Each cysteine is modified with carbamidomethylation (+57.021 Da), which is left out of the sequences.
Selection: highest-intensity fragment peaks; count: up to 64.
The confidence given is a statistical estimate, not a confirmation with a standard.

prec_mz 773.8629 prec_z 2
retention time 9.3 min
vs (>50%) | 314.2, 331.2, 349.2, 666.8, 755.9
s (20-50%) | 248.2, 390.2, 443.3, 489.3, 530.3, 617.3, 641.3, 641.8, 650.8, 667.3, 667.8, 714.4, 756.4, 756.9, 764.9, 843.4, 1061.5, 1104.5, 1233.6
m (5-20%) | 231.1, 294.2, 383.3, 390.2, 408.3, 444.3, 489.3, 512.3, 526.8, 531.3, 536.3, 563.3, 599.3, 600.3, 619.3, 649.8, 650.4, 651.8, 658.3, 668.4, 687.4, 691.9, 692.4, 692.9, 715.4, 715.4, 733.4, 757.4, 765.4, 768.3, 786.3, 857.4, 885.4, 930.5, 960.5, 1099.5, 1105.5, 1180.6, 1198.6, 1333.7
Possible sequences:
* TIVESSSEHEVTTQ - 99%
Monoisotopic mass: 1545.7158 Da
Protein: GPI transamidase component GAA1 (GAA1, P39012)
Residues: 487-500
Neutral mass: 1545.711 Da
Cleavage: one end was not made by the enzyme
Identified fragments: 231.1 (y2-NH3); 248.2 (y2); 314.2 (b3); 331.2 (y3-H2O); 349.2 (y3); 443.3 (b4); 512.3 (b5-H2O); 530.3 (b5); 599.3 (b6-H2O); 617.3 (b6); 650.4 (b12²⁺); 666.8 (y12²⁺); 714.4 (y6); 715.4 (y6 13C); 764.9 (prec-H2O²⁺); 843.4 (y7); 930.5 (y8); 1099.5 (b10); 1104.5 (y10); 1105.5 (y10 13C); 1180.6 (b11-H2O); 1198.6 (b11); 1233.6 (y11)

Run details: Sample organism: Saccharomyces cerevisiae. The sample: strain: BY4741; material: isolated vacuoles; genotype: wild type; time: stationary phase. Digestion protease: trypsin. Fragment masses are of low resolution, good to about 0.5 m/z.